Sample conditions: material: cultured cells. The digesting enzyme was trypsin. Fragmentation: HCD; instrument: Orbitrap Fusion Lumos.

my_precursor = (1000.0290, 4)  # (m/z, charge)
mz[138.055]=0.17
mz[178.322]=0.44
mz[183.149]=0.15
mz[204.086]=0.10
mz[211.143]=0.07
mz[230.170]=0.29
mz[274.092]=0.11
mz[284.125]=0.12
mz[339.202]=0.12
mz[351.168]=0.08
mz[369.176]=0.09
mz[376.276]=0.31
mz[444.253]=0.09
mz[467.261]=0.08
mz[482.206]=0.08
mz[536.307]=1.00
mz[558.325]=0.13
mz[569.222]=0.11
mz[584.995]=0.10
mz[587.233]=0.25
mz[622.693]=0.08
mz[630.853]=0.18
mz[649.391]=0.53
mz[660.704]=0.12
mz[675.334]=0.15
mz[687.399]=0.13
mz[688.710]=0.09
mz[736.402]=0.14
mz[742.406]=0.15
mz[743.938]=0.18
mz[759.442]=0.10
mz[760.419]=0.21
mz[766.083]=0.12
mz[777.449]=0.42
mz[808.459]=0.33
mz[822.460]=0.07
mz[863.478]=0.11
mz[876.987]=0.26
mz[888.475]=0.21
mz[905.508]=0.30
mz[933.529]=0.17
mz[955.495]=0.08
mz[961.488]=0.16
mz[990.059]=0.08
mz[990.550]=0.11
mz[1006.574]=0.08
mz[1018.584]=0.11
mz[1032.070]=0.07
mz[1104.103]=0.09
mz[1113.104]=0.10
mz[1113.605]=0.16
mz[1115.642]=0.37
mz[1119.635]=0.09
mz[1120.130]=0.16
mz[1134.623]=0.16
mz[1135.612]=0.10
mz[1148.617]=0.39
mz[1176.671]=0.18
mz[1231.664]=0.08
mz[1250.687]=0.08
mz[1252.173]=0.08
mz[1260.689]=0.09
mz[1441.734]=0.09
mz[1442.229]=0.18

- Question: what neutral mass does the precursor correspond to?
  Mass (neutral) 3996.087 Da, computed as (m/z − 1.00728) × 4.

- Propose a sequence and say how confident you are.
  [TMT6plex]-MAQDLK[TMT6plex]DIIEHLNTSGAPADTSDPLQQIC[Carbamidomethyl]K[TMT6plex]
Certainty: 0.99

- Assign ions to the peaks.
  183.149 [internal PL-28] | 211.143 [internal PL] | 230.170 [whole tag] | 284.125 [internal PAD] | 339.202 [internal PLQ] | 376.276 [y1] | 467.261 [internal PLQQ] | 536.307 [y2] | 558.325 [y7^2] | 584.995 [b11^3] | 587.233 [internal PADTSD] | 622.693 [b12^3] | 630.853 [b7^2] | 649.391 [y3] | 660.704 [b13^3] | 675.334 [b4] | 687.399 [b8^2] | 742.406 [b16^3] | 743.938 [b9^2] | 759.442 [y4-18] | 760.419 [y4-17] | 766.083 [b17^3] | 777.449 [y4] | 808.459 [b10^2] | 876.987 [b11^2] | 888.475 [y5-17] | 905.508 [y5] | 933.529 [b12^2] | 961.488 [b23^3] | 990.550 [b13^2] | 1018.584 [y6] | 1032.070 [b14-18^2] | 1104.103 [b16-18^2] | 1113.104 [b16^2] | 1113.605 [b16^2+i] | 1115.642 [y7] | 1148.617 [b17^2] | 1260.689 [b7] | 1441.734 [b23^2] | 1442.229 [b23^2+i]

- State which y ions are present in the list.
  y1, y2, y3, y4, y5, y6 and y7.